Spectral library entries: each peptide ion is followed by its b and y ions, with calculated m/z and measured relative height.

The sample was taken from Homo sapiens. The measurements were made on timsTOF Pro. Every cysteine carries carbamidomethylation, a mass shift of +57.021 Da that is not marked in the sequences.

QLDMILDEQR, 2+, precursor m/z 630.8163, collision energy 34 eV
MZ:357.177; h:98; ion:b3
MZ:432.220; h:80; ion:y3
MZ:547.247; h:100; ion:y4
MZ:660.331; h:79; ion:y5
MZ:773.415; h:57; ion:y6
MZ:904.456; h:66; ion:y7
MZ:1019.483; h:50; ion:y8
MZ:1132.567; h:54; ion:y9

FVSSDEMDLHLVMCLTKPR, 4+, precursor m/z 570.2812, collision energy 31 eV
MZ:247.144; h:89; ion:b2
MZ:501.314; h:49; ion:y4
MZ:559.315; h:56; ion:y9²⁺
MZ:581.248; h:40; ion:b10²⁺
MZ:614.398; h:41; ion:y5
MZ:627.844; h:100; ion:y10²⁺
MZ:684.386; h:55; ion:y11²⁺
MZ:741.900; h:79; ion:y12²⁺
MZ:774.429; h:45; ion:y6
MZ:807.420; h:48; ion:y13²⁺
MZ:871.941; h:31; ion:y14²⁺
MZ:905.470; h:33; ion:y7
MZ:929.455; h:28; ion:y15²⁺
MZ:972.971; h:45; ion:y16²⁺
MZ:1004.538; h:28; ion:y8
MZ:1117.622; h:38; ion:y9
MZ:1254.681; h:26; ion:y10
MZ:1482.792; h:41; ion:y12

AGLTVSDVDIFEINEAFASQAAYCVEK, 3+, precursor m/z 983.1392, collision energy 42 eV
MZ:442.266; h:47; ion:b5
MZ:535.254; h:18; ion:y4
MZ:644.325; h:50; ion:b7
MZ:698.318; h:61; ion:y5
MZ:769.355; h:42; ion:y6
MZ:794.359; h:57; ion:y14²⁺
MZ:840.392; h:37; ion:y7
MZ:968.451; h:73; ion:y8
MZ:971.504; h:44; ion:b10
MZ:1055.483; h:100; ion:y9
MZ:1118.573; h:45; ion:b11
MZ:1126.520; h:60; ion:y10
MZ:1253.576; h:50; ion:y22²⁺

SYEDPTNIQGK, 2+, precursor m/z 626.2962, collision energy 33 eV
MZ:380.145; h:30; ion:b3
MZ:445.277; h:99; ion:y4
MZ:495.172; h:74; ion:b4
MZ:559.320; h:24; ion:y5
MZ:660.367; h:68; ion:y6
MZ:757.420; h:59; ion:y7
MZ:807.316; h:31; ion:b7
MZ:872.447; h:100; ion:y8
MZ:1001.490; h:88; ion:y9